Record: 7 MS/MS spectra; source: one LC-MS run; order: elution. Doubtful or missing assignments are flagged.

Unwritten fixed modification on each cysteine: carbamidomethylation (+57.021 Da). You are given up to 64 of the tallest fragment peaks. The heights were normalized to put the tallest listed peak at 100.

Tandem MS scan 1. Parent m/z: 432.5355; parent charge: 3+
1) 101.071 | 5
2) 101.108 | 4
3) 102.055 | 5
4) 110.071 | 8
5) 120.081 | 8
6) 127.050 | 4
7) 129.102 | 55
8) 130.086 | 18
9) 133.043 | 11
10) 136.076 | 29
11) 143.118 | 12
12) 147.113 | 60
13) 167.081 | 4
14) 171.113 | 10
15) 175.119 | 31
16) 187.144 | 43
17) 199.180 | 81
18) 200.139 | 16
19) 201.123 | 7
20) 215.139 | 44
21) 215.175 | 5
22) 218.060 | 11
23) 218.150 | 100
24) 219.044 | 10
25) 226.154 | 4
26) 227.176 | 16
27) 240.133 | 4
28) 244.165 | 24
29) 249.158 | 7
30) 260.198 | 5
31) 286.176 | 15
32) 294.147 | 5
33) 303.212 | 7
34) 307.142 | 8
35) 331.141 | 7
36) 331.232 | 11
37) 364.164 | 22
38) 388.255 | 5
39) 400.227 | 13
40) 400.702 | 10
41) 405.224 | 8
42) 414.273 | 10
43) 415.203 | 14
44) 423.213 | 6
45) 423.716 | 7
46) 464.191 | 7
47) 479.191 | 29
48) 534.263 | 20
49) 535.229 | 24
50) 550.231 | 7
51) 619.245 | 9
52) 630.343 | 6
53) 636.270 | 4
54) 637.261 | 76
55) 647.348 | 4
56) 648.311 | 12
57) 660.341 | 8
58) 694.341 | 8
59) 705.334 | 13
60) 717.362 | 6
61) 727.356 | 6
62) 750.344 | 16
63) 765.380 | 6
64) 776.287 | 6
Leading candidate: none found
Precursor neutral mass: 1294.585 Da

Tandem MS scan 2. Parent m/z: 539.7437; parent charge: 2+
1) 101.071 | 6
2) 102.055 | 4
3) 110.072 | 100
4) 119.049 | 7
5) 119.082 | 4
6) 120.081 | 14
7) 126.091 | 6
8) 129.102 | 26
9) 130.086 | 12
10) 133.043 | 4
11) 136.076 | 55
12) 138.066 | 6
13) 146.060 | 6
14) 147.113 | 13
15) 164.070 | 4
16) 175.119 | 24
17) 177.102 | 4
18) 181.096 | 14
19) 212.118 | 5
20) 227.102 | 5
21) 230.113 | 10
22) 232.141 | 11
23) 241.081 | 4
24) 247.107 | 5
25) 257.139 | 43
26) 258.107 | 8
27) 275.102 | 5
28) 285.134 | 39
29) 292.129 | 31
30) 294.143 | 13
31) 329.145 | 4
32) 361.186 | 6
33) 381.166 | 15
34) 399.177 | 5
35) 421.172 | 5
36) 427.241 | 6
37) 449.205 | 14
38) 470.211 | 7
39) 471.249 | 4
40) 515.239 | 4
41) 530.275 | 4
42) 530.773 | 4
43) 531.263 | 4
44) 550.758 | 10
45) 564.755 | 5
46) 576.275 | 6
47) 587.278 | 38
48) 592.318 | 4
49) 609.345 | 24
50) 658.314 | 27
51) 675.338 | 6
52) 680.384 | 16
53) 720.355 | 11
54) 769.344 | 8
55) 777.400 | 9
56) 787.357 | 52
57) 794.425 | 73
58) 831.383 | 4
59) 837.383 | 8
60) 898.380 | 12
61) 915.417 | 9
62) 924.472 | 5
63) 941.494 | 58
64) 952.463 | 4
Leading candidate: YQGFFTCR
ID confidence: weak, 45%
Close rivals: none found
Precursor neutral mass: 1077.473 Da
Marked peaks: 101.071 = Q immonium; 120.081 = F immonium; 133.043 = C(cam) immonium; 136.076 = Y immonium; 175.119 = y1; 275.102 = b2-NH3; 292.129 = b2; 449.205 = y7-H2O++; 769.344 = y6-H2O; 787.357 = y6; 898.380 = y7-NH3; 915.417 = y7

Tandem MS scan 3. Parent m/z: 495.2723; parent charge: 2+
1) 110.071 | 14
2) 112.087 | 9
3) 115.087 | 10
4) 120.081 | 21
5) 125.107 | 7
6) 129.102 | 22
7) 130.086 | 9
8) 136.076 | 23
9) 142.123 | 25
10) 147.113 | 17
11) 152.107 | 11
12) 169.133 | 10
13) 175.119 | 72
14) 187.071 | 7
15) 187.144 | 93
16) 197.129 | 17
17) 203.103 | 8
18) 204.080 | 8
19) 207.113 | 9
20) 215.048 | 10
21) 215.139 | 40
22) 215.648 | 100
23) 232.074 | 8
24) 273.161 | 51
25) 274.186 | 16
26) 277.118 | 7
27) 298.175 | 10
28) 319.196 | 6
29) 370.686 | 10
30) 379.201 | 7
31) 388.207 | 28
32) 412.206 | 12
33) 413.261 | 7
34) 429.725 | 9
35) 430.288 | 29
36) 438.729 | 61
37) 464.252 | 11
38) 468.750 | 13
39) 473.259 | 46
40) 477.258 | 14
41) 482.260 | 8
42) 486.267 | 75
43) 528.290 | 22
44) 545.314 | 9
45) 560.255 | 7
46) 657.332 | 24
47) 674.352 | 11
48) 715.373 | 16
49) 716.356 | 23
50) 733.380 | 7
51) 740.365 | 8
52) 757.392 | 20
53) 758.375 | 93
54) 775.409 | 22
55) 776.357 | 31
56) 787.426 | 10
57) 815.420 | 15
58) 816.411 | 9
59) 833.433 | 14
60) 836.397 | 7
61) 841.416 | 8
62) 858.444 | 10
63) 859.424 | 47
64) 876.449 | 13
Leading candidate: unidentified
Precursor neutral mass: 988.530 Da

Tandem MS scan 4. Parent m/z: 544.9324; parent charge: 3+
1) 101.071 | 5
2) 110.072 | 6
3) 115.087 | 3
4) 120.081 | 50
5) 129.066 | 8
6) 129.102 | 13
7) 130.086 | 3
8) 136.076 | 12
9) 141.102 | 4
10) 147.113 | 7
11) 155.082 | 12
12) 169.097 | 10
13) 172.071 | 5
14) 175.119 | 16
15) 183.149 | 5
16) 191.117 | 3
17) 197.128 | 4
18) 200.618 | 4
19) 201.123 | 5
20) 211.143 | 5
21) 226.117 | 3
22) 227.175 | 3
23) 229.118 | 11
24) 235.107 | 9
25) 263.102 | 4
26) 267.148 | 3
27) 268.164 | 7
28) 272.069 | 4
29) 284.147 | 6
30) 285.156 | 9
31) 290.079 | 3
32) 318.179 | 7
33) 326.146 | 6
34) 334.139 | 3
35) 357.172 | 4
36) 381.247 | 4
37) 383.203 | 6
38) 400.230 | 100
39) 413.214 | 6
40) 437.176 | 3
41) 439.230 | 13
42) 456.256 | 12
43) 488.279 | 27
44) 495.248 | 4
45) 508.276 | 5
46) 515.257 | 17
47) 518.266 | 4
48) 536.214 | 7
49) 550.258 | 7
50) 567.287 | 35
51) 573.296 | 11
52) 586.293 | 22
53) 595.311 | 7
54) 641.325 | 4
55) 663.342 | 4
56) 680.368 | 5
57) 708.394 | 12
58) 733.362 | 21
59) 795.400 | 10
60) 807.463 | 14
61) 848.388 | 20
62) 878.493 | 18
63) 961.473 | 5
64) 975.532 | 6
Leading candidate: not identified
Precursor neutral mass: 1631.775 Da

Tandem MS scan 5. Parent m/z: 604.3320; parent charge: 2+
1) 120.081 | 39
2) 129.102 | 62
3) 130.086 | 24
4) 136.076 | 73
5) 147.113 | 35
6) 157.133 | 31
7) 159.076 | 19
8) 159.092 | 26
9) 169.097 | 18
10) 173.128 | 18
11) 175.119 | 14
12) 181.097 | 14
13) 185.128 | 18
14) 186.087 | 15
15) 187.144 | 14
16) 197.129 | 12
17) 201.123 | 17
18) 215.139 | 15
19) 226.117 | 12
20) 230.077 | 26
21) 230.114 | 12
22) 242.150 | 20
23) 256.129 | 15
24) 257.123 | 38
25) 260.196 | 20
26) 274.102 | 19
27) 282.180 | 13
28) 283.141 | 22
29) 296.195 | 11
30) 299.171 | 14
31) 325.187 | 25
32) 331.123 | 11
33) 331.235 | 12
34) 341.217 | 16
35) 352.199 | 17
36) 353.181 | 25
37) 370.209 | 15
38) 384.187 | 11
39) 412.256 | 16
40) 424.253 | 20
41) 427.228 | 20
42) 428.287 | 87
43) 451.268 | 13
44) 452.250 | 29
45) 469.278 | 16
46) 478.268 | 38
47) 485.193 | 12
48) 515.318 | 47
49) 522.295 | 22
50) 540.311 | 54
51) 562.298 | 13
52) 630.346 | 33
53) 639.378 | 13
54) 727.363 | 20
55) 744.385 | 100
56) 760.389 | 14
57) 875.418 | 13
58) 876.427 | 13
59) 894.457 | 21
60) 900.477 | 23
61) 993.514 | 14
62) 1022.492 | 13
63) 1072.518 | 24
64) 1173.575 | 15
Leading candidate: ITVTSEVPFSK
ID confidence: moderate, 80%
Close rivals: none found
Precursor neutral mass: 1206.649 Da
Marked peaks: 120.081 = F immonium; 129.102 = y1-H2O; 130.086 = y1-NH3; 147.113 = y1; 187.144 = a2; 197.129 = b2-H2O; 215.139 = b2; 296.195 = b3-H2O; 478.268 = y4; 894.457 = y8; 993.514 = y9

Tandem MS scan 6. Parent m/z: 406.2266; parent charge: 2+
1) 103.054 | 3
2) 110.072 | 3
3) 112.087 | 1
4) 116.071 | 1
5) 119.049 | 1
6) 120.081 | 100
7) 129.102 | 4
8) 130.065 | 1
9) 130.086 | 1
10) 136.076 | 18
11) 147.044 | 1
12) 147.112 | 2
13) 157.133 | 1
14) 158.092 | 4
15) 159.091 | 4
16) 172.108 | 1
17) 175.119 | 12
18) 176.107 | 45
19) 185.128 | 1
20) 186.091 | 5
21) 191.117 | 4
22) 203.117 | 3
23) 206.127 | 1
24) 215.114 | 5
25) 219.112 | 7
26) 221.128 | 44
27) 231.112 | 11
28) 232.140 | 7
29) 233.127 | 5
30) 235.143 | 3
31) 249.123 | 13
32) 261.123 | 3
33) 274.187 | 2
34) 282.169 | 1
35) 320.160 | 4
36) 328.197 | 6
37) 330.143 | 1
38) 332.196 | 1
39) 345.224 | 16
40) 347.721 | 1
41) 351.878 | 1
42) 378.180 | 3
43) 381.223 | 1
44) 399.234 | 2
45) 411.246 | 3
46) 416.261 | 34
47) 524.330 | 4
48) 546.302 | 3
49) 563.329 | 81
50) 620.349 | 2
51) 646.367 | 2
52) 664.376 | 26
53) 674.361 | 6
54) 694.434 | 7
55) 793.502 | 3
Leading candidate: FTFALGR
ID confidence: strong, 95%
Close rivals: none found
Precursor mass error: -0.2 ppm
Intensity explained: 74%
Cleavages seen: 6 of 6
Precursor neutral mass: 810.439 Da
Marked peaks: 112.087 = R-NH3 immonium; 120.081 = F immonium; 157.133 = int(AL-CO); 158.092 = y1-NH3; 175.119 = y1; 185.128 = int(AL); 191.117 = int(FA-CO); 215.114 = y2-NH3; 219.112 = int(FA); 221.128 = a2; 231.112 = b2-H2O; 232.140 = y2; 249.123 = b2; 282.169 = y5++; 320.160 = int(TFA); 328.197 = y3-NH3; 332.196 = int(FAL); 345.224 = y3; 378.180 = b3-H2O; 399.234 = y4-NH3; 416.261 = y4; 546.302 = y5-NH3; 563.329 = y5; 646.367 = y6-H2O; 664.376 = y6

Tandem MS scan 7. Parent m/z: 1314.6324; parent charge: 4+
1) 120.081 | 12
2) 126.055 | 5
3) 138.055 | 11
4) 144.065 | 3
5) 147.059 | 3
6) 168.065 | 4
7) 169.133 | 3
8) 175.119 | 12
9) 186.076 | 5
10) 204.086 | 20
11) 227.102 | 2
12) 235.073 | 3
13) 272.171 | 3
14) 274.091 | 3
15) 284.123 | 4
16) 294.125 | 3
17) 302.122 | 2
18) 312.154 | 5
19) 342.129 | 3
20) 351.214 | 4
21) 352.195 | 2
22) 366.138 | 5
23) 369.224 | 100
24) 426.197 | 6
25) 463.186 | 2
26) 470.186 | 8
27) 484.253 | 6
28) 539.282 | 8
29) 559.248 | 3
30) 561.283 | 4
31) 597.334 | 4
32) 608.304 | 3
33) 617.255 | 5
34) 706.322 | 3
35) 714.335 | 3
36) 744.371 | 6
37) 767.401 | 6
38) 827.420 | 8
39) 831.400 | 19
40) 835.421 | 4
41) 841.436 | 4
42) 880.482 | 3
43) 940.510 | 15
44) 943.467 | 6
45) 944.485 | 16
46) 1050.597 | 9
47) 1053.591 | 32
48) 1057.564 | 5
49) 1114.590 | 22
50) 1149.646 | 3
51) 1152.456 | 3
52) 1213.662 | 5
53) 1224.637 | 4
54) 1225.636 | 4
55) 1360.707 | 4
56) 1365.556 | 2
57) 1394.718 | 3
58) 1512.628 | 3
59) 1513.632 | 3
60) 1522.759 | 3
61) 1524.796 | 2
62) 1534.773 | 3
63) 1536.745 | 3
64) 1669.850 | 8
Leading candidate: no confident match
Precursor neutral mass: 5254.500 Da

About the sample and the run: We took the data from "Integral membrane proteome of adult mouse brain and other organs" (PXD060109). Sample source (organism): Mus musculus. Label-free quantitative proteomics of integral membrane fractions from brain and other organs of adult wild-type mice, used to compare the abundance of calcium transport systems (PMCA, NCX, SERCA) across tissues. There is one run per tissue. Conditions of this sample: genotype: wild type; material: intestine; extract: integral membrane fraction (carbonate-extracted); time: adult. Digestion was done with trypsin.